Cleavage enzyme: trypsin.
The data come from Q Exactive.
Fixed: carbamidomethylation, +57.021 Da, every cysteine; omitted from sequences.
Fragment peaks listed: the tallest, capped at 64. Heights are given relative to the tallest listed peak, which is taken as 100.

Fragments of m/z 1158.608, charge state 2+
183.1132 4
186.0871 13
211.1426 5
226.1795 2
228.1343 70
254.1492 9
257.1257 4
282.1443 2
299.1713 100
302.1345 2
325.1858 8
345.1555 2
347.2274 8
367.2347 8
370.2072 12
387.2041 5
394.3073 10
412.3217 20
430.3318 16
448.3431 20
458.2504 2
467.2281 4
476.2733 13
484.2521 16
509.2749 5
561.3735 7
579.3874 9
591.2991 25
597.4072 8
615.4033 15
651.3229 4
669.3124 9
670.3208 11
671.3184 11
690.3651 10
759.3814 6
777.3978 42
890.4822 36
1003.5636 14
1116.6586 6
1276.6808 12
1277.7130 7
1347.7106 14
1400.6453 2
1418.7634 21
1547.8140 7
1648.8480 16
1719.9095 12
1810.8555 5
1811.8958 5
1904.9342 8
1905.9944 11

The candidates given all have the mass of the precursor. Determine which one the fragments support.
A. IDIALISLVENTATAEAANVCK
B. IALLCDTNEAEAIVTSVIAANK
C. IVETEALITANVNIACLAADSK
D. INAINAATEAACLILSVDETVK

Selected: D, INAINAATEAACLILSVDETVK.

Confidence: 0.99
Ions assigned: {"y(3)": 347.2274, "y(4)": 476.2733, "y(5)": 591.2991, "y(6)": 690.3651, "y(7)": 777.3978, "y(8)": 890.4822, "y(9)": 1003.5636, "y(10)": 1116.6586, "y(11)": 1276.6808, "y(12)": 1347.7106, "y(13)": 1418.7634, "y(14)": 1547.8140, "y(15)": 1648.8480, "y(16)": 1719.9095, "y(18)": 1904.9342, "b(2)": 228.1343, "b(3)": 299.1713, "y(7)-18": 759.3814, "b(3)-17": 282.1443, "b(5)-17": 509.2749, "internal NA": 186.0871, "internal NAA": 257.1257, "internal ATE": 302.1345, "internal AINA": 370.2072, "internal CLI": 387.2041}